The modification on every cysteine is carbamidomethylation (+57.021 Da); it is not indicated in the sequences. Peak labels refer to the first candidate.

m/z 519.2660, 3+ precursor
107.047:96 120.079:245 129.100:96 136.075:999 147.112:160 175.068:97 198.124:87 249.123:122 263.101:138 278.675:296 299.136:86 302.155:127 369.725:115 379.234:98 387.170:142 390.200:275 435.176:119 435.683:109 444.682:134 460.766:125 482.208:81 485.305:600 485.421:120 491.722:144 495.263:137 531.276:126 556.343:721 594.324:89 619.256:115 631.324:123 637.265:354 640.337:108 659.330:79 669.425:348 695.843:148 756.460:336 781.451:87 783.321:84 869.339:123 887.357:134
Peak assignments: 120.079 = imm F, 129.100 = y1-H2O, 136.075 = imm Y, 147.112 = y1, 249.123 = a2, 278.675 = y5 2+, 369.725 = y7-H2O 2+, 390.200 = b3, 485.305 = y4, 531.276 = y9-H2O 2+, 556.343 = y5, 619.256 = b5-H2O, 631.324 = y11-H2O 2+, 637.265 = b5, 640.337 = y11 2+, 669.425 = y6, 695.843 = y12-H2O 2+, 756.460 = y7, 869.339 = b7-H2O, 887.357 = b7
Possible identities:
1) FELSCYSLAPQIK (secure)
Theoretical neutral mass: 1554.7752 Da | Cleavages seen: 8 of 12 | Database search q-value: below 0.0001 | Taxon: Homo sapiens | Order taken from the database: F1-E2, S4-C5, P10-I12

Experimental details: Organism(s): Homo sapiens. Experimental condition: strain: HepaRG; material: differentiated HepaRG cells; genotype: vector control. The protease here was trypsin. Mass spectrometer used: 6550 iFunnel Q-TOF LC/MS.